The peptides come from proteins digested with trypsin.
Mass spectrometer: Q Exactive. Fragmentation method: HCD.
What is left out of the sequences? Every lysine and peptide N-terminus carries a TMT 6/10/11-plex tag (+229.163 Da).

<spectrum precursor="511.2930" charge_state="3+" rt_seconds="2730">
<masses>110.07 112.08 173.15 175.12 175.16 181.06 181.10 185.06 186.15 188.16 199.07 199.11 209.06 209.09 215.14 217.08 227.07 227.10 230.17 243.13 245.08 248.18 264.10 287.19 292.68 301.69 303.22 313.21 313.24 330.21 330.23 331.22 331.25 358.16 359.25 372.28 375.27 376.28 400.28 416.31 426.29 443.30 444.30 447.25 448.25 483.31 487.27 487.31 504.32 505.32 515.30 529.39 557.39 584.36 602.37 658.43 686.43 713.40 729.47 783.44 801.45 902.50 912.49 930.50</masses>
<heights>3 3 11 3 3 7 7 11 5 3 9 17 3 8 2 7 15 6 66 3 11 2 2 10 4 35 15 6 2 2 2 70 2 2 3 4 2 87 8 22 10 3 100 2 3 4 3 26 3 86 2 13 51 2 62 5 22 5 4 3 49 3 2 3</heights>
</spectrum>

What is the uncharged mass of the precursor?
Taking the proton mass 1.00728 off the m/z and then multiplying by 3 gives 1530.857 Da.

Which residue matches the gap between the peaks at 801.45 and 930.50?
The peaks are 129.05 apart, matching glutamate (E) with residue mass 129.04.

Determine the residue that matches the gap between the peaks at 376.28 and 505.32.
Here the gap is 129.04, a match for glutamate (E) with its residue mass of 129.04.

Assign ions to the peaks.
y1 376.28
y2 505.32
y3 602.37
y3^2+ 301.69
b1 331.22
b2 444.30
b3 557.39
b4 686.43
b5 801.45
b6 930.50
y1-17 359.25
y2-18 487.31
y3-18 584.36
y3-18^2+ 292.68
y4-18 713.40
b2-18 426.29
b5-18 783.44
b6-18 912.49
a1 303.22
a2 416.31
a3 529.39
a4 658.43
a6 902.50
EP-28 internal 199.11
EP-18 internal 209.09
IE-28 internal 215.14
ED-28 internal 217.08
ED-18 internal 227.07
EP internal 227.10
IE internal 243.13
ED internal 245.08
IED internal 358.16
tag ion 230.17

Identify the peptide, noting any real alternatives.
TLIEDEPEK
Estimated probability: 0.99

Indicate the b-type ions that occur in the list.
b1, b2, b3, b4, b5 and b6.

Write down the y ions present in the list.
y1, y2 and y3.